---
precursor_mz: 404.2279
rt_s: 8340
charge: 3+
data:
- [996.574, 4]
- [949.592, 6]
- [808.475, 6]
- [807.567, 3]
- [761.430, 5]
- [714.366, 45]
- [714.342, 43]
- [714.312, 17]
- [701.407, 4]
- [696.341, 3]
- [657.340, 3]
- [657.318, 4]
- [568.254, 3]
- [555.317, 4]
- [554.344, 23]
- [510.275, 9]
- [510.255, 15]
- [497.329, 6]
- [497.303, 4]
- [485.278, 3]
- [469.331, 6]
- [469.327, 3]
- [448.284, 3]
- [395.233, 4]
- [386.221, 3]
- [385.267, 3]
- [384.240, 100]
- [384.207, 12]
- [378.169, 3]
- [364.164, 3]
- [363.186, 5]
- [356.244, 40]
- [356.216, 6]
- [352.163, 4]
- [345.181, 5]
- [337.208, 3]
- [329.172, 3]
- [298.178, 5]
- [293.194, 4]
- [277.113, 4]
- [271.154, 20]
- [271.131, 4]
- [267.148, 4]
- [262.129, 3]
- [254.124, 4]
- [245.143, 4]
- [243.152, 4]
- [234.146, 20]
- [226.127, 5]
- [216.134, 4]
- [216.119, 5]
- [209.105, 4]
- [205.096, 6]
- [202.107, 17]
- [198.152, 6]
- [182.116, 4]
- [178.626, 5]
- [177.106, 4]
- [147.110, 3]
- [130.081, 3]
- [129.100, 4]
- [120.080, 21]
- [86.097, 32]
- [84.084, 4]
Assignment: RNIIGFFESK
Match confidence: confident
Other possibilities: none
Precursor error: +9.3 ppm; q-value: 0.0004; Observed mass: 1209.662 Da
Interpreted peaks:
Imm-L/I: 86.097
Imm-F: 120.080
y1-H2O: 129.100
y1: 147.110
int(GF-CO): 177.106
int(GF): 205.096
y2-H2O: 216.134
y2: 234.146
a2: 243.152
b2-NH3: 254.124
b2: 271.154
int(FE): 277.113
y5^2: 329.172
y3-H2O: 345.181
int(GFF): 352.163
a3: 356.244
y3: 363.186
b3: 384.240
a4: 469.327
b4: 497.329
y4: 510.255
b5: 554.344
y5: 657.318
y6-H2O: 696.341
b6: 701.407
y6: 714.342

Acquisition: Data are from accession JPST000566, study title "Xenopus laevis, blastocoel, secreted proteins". In terms of species, the sample is from Xenopus laevis. The digestion used trypsin.